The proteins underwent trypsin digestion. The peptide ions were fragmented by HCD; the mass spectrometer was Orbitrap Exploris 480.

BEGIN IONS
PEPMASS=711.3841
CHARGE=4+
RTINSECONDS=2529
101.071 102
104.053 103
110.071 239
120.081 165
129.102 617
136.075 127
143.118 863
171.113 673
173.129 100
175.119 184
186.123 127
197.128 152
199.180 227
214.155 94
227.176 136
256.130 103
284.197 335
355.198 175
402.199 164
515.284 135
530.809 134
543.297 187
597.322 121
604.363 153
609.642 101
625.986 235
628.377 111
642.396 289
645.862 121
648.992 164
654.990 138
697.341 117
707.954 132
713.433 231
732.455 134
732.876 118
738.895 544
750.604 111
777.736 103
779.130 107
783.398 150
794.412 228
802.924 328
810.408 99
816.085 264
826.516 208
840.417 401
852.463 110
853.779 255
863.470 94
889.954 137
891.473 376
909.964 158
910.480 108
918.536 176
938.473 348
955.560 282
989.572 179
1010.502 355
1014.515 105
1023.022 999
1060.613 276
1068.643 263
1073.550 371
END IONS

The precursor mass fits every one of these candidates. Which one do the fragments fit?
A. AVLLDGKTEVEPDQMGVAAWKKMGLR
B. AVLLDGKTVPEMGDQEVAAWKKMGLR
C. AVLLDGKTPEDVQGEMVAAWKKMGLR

C; AVLLDGKTPEDVQGEMVAAWKKMGLR.

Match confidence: 0.99
Interpreted peaks: 1023.022 y18++, 143.118 a2, 171.113 b2, 738.895 y13++, 891.473 y24+++, 1073.550 y19++, 284.197 b3, 802.924 y14++, 1060.613 y9, 816.085 y22+++, 853.779 y23+++, 794.412 y14-NH3++, 199.180 int LL-CO, 175.119 y1, 989.572 y8, 918.536 y7, 402.199 int DGKT, 909.964 y16++, 604.363 y5, 227.176 int LL, 732.455 y6, 530.809 y9++, 186.123 int GK, 645.862 y11++, 852.463 y15++, 1014.515 y18-NH3++, 104.053 immonium M, 777.736 y21+++, 101.071 immonium Q